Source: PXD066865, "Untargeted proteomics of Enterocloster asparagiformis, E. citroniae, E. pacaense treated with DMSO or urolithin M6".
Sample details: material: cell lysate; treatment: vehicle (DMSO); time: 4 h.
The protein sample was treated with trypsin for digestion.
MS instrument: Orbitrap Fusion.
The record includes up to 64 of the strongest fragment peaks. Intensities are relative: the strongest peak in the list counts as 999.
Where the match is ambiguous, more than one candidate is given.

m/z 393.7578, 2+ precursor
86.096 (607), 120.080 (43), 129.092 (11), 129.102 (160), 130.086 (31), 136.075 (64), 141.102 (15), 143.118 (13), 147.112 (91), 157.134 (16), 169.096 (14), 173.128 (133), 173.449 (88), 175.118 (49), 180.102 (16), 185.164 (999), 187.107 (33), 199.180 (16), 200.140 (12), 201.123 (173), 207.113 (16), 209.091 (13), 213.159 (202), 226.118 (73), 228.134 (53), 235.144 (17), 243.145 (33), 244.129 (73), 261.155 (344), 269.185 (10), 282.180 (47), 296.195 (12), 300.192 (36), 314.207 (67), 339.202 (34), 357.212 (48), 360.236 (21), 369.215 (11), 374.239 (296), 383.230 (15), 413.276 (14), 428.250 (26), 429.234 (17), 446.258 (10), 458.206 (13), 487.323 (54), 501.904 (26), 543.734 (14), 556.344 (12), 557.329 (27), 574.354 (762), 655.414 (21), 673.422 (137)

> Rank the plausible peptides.
LVSILNK
Probability correct: 0.99
Lower-ranked matches: none

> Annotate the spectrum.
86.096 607 immonium L/I
120.080 43 unassigned
129.092 11 unassigned
129.102 160 y1-H2O
130.086 31 y1-NH3
136.075 64 unassigned
141.102 15 unassigned
143.118 13 unassigned
147.112 91 y1
157.134 16 unassigned
169.096 14 internal VS-H2O
173.128 133 internal SI-CO
173.449 88 unassigned
175.118 49 unassigned
180.102 16 unassigned
185.164 999 a2
187.107 33 internal VS
199.180 16 unassigned
200.140 12 internal LN-CO
201.123 173 internal SI
207.113 16 unassigned
209.091 13 unassigned
213.159 202 b2
226.118 73 unassigned
228.134 53 internal LN
235.144 17 unassigned
243.145 33 y2-H2O
244.129 73 y2-NH3
261.155 344 y2
269.185 10 unassigned
282.180 47 b3-H2O
296.195 12 internal SIL-H2O
300.192 36 b3
314.207 67 internal SIL
339.202 34 unassigned
357.212 48 y3-NH3
360.236 21 unassigned
369.215 11 unassigned
374.239 296 y3
383.230 15 unassigned
413.276 14 b4
428.250 26 internal SILN
429.234 17 unassigned
446.258 10 unassigned
458.206 13 unassigned
487.323 54 y4
501.904 26 unassigned
543.734 14 unassigned
556.344 12 y5-H2O
557.329 27 y5-NH3
574.354 762 y5
655.414 21 y6-H2O
673.422 137 y6

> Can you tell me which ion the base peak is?
At m/z 185.164: a2, corresponding to the first 2 residues (LV), charge 1+, minus CO.

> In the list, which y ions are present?
y1, y2, y3, y4, y5 and y6.

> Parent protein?
Citrate transporter (ABID13_002768, A0A3E2VK91, Enterocloster citroniae), residues 69 to 75 (not unique: other genes encoding it, 1).

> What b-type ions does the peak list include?
b2, b3 and b4.